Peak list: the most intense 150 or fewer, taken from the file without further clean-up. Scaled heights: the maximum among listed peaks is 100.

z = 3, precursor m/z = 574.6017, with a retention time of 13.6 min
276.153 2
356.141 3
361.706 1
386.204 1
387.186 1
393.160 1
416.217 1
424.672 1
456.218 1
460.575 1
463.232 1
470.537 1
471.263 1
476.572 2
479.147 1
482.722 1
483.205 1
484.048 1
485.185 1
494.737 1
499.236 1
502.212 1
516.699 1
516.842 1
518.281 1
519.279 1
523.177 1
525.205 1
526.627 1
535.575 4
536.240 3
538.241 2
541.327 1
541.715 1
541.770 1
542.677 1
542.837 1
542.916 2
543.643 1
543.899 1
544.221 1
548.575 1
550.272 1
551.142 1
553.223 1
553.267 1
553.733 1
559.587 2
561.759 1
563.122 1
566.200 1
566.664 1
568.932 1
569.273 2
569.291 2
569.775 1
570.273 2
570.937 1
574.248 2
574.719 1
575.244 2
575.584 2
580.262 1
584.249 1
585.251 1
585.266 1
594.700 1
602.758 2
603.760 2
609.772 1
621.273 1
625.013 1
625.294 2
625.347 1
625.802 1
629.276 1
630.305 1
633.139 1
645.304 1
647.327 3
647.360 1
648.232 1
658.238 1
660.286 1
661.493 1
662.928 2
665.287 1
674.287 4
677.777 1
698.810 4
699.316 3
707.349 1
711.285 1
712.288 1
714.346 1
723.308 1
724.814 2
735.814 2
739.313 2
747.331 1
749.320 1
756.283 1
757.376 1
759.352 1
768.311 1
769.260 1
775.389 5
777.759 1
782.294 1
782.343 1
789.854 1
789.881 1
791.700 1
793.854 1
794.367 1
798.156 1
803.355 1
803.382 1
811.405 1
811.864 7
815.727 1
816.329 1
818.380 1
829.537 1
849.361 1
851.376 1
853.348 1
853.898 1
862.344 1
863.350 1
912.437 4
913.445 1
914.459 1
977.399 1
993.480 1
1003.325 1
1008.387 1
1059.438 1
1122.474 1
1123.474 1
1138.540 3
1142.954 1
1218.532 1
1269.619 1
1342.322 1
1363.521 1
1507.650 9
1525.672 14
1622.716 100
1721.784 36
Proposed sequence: VPEEEPEHQEIEEK (99%)
Modified residues: none; Theoretical neutral mass: 1720.7792 Da; Matched intensity: 61%; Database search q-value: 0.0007; Neutral mass: 1720.783 Da
Identified fragments: 276.153 y(2), 518.281 y(4), 647.327 y(5), 775.389 y(6), 912.437 y(7), 1138.540 y(9), 698.810 y(11)^2+, 1525.672 y(12), 1622.716 y(13), 811.864 y(13)^2+, 584.249 b(5), 538.241 b(9)^2+, 602.758 b(10)^2+, 387.186 y(3)-18, 630.305 y(5)-17, 757.376 y(6)-18, 625.294 y(10)-18^2+, 1507.650 y(12)-18, 803.355 y(13)-17^2+, 568.932 prec-17^3+, 1721.784 prec, 485.185 internal-PEEE, 711.285 internal-PEEEPE, 585.251 b(5) isotope, 699.316 y(11)^2+ isotope, 913.445 y(7) isotope

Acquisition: Sample conditions: organism: Oncorhynchus mykiss. Protease for the digest: trypsin. Spectrometer: timsTOF Pro.